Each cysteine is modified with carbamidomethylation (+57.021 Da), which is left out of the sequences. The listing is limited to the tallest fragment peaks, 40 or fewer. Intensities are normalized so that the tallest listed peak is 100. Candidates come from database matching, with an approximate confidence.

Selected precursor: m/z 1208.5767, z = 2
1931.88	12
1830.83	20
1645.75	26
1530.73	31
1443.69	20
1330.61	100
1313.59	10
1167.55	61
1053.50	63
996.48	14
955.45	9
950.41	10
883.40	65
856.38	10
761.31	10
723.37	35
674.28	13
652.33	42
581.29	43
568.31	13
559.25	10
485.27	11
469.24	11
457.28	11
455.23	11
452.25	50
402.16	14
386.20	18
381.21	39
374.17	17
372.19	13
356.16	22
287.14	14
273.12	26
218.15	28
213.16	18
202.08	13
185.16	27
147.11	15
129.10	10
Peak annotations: y1 = 147.11 | y2 = 218.15 | y3 = 381.21 | y4 = 452.25 | y5 = 581.29 | y6 = 652.33 | y7 = 723.37 | y8 = 883.40 | y9 = 996.48 | y10 = 1053.50 | y11 = 1167.55 | y12 = 1330.61 | y13 = 1443.69 | y14 = 1530.73 | y15 = 1645.75 | y17 = 1830.83 | y18 = 1931.88 | b2 = 213.16 | b6 = 485.27 | y1-H2O = 129.10 | y12-NH3 = 1313.59 | b7-H2O = 568.31 | b11-H2O = 955.45 | a2 = 185.16 | a6 = 457.28 | SGG internal = 202.08 | SGGA internal = 273.12 | TGQ internal = 287.14 | TGQD internal = 402.16
Possible sequences:
1. IVSGGATGQDSIYNGLCAAEAYAK, 0.99
PTMs: only the fixed ones | Chemical formula: C103H162N28O37S | Monoisotopic mass: 2415.1376 Da | Precursor mass error: +0.5 ppm | Intensity explained: 85% | Bond coverage: 18 of 23 | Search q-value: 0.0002 | Residues whose order the peaks leave open: I1-V2, S3-A6, G8-Q9

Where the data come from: organism=Prevotella intermedia ATCC 25611 = DSM 20706. Conditions of this sample: strain: ATCC 25611. Cleaved with trypsin. These are HCD spectra acquired on Orbitrap Fusion Lumos.